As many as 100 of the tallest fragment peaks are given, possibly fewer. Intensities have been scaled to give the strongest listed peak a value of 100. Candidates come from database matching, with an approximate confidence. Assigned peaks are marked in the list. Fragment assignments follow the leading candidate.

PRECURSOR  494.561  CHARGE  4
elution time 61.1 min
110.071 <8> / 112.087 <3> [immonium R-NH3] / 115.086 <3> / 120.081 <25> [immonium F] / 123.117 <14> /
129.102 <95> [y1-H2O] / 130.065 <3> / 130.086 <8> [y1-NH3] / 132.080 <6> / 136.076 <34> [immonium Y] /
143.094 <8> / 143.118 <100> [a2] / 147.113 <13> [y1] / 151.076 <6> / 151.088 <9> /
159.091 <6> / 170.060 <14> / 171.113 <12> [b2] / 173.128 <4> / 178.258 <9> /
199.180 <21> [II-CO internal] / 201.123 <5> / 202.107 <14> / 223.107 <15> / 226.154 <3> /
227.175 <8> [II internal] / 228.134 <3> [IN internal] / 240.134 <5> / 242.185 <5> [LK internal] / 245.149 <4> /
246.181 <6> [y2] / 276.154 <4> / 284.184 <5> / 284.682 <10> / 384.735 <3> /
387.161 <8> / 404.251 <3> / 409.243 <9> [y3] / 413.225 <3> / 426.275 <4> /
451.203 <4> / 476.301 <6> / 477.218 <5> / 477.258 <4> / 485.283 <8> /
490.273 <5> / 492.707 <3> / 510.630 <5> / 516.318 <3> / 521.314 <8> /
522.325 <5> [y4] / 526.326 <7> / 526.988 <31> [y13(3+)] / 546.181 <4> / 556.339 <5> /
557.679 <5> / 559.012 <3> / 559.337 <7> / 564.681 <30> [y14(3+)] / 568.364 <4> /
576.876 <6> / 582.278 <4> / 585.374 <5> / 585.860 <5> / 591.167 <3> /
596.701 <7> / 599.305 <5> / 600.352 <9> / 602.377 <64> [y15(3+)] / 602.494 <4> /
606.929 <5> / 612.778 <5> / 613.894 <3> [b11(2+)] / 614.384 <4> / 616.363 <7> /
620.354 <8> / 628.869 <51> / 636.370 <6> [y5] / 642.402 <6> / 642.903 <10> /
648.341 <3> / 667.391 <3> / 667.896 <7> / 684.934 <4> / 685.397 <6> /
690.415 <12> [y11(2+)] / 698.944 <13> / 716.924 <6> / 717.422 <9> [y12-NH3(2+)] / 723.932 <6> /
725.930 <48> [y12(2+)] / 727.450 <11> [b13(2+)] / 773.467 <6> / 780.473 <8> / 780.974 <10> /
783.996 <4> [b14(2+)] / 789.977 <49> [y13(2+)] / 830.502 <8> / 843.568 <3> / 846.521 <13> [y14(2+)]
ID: GIILKAAKRFQINIYVK
Posterior probability: 99%
Runners-up: nothing close
Modified residues: none; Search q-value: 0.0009; Protein: Lysosome membrane protein 2 (SCARB2, Q14108); Stretches of unproven order: G1-I2, A7-Q11

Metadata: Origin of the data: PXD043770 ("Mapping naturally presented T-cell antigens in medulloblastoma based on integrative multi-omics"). In terms of species, the sample is from Homo sapiens. Sample conditions: material: brain tumor tissue; clinical group: medulloblastoma; extract: HLA class II immunoprecipitation (Tü39 and L243). The peptides were measured without protease digestion. Tandem mass spectra were obtained on Orbitrap Fusion Lumos by means of HCD fragmentation.